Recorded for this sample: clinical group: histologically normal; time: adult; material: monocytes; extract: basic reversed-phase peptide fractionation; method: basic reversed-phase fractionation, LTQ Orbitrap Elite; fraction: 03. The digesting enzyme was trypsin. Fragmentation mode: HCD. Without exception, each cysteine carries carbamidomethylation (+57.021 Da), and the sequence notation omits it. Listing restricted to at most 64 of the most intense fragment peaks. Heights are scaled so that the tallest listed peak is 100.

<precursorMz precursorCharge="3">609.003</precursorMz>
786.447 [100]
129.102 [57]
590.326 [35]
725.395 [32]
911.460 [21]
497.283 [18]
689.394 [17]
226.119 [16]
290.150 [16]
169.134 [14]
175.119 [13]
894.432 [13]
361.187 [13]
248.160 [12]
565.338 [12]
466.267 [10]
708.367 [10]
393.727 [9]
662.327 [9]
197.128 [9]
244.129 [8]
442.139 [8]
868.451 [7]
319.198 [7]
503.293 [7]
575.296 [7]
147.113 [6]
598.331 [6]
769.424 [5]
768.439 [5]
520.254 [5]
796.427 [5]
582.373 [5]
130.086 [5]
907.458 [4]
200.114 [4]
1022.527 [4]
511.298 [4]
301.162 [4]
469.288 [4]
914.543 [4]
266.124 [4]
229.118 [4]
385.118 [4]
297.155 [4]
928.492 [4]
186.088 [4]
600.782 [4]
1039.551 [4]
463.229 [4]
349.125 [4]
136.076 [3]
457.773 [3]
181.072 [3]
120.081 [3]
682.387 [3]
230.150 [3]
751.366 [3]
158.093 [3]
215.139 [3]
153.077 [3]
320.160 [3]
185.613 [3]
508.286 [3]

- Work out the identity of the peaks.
  158.093 → y1-NH3
169.134 → int(PV-CO)
175.119 → y1
197.128 → int(PV)
200.114 → b1
229.118 → int(ID)
244.129 → int(DK)
301.162 → b2
393.727 → y7²⁺
457.773 → y8²⁺
469.288 → a4
497.283 → b4
503.293 → y4
590.326 → y5
689.394 → y6
708.367 → b6-NH3
725.395 → b6
768.439 → y7-H2O
769.424 → y7-NH3
786.447 → y7
796.427 → b7
894.432 → b8-NH3
911.460 → b8
914.543 → y8
1022.527 → b9-NH3
1039.551 → b9

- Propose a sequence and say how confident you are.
  [+43.0058]-RTPVIDADKPVSSQLR
Confidence: almost certain, 99%

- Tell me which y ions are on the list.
  y1, y4, y5, y6, y7 and y8.

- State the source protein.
  Cytoplasmic dynein 1 heavy chain 1 (DYNC1H1, Q14204), residues 121 to 136.

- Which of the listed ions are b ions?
  b1, b2, b4, b6, b7, b8 and b9.